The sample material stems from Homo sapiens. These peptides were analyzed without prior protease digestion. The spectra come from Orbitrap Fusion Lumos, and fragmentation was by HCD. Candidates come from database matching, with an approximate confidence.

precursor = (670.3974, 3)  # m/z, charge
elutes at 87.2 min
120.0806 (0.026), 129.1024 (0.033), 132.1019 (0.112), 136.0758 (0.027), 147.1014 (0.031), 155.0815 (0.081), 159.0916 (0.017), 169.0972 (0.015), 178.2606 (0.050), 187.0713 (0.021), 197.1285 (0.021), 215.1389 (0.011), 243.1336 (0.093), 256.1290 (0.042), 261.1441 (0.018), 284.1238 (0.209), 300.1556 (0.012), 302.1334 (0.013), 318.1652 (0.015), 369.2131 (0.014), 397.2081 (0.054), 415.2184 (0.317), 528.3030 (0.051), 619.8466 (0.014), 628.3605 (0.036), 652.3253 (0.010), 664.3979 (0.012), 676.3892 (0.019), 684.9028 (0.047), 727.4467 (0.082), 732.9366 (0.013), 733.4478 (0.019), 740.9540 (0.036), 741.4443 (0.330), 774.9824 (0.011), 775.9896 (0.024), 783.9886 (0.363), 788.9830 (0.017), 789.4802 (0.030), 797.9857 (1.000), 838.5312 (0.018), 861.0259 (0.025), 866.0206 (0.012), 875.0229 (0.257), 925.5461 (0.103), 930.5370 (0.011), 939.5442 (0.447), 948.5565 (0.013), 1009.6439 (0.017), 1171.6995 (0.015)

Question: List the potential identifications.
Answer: ITSREIQTAVRLLLPGEL, 0.99

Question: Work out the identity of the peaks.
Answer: y1 at 132.1019, y2 at 261.1441, y3 at 318.1652, y4 at 415.2184, y5 at 528.3030, y9 at 1009.6439, y17++ at 948.5565, b2 at 215.1389, b11++ at 628.3605, b12++ at 684.9028, b13++ at 741.4443, b14++ at 797.9857, b16++ at 875.0229, b17++ at 939.5442, y2-H2O at 243.1336, y3-H2O at 300.1556, y4-H2O at 397.2081, b2-H2O at 197.1285, b11-NH3++ at 619.8466, b12-NH3++ at 676.3892, b13-NH3++ at 732.9366, b14-H2O++ at 788.9830, b14-NH3++ at 789.4802, b16-H2O++ at 866.0206, b17-H2O++ at 930.5370, precursor-H2O+++ at 664.3979, internal PG at 155.0815, internal GE at 187.0713, internal PGE at 284.1238

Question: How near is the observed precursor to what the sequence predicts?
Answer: Since the calculated m/z is 670.3966, the error works out to +1.1 ppm.

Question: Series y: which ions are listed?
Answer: y1, y2, y3, y4, y5, y9 and y17.

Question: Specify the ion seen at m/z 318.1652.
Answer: Ion y3 is the peak at m/z 318.1652: the last 3 residues (GEL), charge 1+.

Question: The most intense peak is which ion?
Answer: m/z 797.9857 is assigned as b14++, that is, the first 14 residues (ITSREIQTAVRLLL), charge 2+.